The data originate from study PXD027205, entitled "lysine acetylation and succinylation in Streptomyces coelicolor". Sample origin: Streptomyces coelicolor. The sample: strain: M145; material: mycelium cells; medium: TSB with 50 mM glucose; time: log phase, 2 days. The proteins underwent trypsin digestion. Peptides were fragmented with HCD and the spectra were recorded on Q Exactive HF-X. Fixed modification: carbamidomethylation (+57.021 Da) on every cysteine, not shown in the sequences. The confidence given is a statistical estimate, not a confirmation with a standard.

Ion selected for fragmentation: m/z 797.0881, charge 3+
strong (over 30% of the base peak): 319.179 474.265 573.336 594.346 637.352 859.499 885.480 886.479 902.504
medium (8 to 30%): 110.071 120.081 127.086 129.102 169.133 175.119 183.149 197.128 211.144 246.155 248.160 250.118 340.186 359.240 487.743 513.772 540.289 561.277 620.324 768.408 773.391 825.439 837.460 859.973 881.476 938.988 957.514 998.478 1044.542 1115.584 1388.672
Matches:
- NYERPLLASATDGVGTK(carb)VDIAR 90%
Modified residues: carbamylation on K17; Formula: C102H169N31O35; Calculated monoisotopic mass: 2388.2397 Da; Intensity explained: 38%; Organism: Streptomyces coelicolor
Annotation: y1 175.12 | y2 246.16 | a2 250.12 | y3 359.24 | y4 474.27 | b9-H2O++ 513.77 | y5 573.34 | b6 773.39 | y8-NH3 885.48 | b7 886.48 | y8 902.50 | b8 957.51 | b9 1044.54 | b10 1115.58 | b13 1388.67